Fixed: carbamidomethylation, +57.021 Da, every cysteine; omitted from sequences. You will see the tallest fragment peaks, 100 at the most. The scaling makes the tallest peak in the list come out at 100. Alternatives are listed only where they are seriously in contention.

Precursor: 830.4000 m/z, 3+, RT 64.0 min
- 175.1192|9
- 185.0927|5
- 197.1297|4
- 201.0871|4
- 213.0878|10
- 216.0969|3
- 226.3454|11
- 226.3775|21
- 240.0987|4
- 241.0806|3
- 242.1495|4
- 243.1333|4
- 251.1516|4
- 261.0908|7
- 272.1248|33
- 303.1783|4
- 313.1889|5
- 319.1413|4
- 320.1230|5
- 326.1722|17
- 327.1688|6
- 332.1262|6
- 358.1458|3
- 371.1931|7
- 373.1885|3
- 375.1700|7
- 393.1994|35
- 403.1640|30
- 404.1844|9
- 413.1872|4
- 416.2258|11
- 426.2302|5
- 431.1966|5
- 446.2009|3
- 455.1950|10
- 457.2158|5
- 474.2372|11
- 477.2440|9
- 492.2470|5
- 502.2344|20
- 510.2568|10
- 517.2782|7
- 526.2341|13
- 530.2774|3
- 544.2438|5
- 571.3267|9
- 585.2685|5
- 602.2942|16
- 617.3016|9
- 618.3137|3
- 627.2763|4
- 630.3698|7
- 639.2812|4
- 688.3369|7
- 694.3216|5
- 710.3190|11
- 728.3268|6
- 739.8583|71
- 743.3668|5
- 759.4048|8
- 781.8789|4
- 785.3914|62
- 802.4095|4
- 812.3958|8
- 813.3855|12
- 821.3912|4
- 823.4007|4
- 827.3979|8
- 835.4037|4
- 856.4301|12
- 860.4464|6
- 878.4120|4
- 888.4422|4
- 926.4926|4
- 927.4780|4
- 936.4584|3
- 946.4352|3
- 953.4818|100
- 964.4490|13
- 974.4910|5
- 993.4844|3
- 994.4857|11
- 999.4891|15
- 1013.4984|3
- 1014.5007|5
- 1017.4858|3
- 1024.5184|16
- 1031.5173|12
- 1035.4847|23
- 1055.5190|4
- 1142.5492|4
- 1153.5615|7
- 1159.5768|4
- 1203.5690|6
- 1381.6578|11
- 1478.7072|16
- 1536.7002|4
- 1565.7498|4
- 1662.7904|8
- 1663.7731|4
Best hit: AAEMVPDLPSPPMEAPAPASNPSGR
Confidence: 0.99
PTMs: none | Theoretical neutral mass: 2488.1726 Da | Explained intensity: 63% | Cleavages seen: 17 of 24 | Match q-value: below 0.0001 | Organism: Homo sapiens
Peak labels:
ion	m/z
y1+	175.12
internal PS	185.09
internal VP	197.13
internal AE	201.09
internal PD	213.09
internal EM	261.09
b3+	272.12
internal PDL	326.17
internal APAS	327.17
internal AEM	332.13
internal PME	358.15
a4+	375.17
y8++	393.20
b4+	403.16
internal SPPM	413.19
y4+	416.23
internal AEMV	431.20
internal PPME	455.20
internal EMVP	457.22
a5+	474.24
y10++	477.24
b5+	502.23
internal PDLPS	510.26
internal PPMEA	526.23
y6+	617.30
internal PSPPME	639.28
y7+	688.34
y15++	739.86
y8+	785.39
b8+	827.40
y9+	856.43
y18++	888.44
y10-NH3+	936.46
y10+	953.48
y20++	994.49
y11+	1024.52
y12+	1153.56
y14+	1381.66
y15+	1478.71
b15+	1536.70
y16+	1565.75
y17+	1662.79

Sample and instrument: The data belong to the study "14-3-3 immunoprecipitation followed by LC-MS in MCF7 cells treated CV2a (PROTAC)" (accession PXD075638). The sample under study is from Homo sapiens. Recorded for this sample: strain: MCF7; material: cells; extract: pan-14-3-3 immunoprecipitation. Proteolytic enzyme: trypsin. Fragmentation was carried out by HCD, with Orbitrap Exploris 480 as the instrument.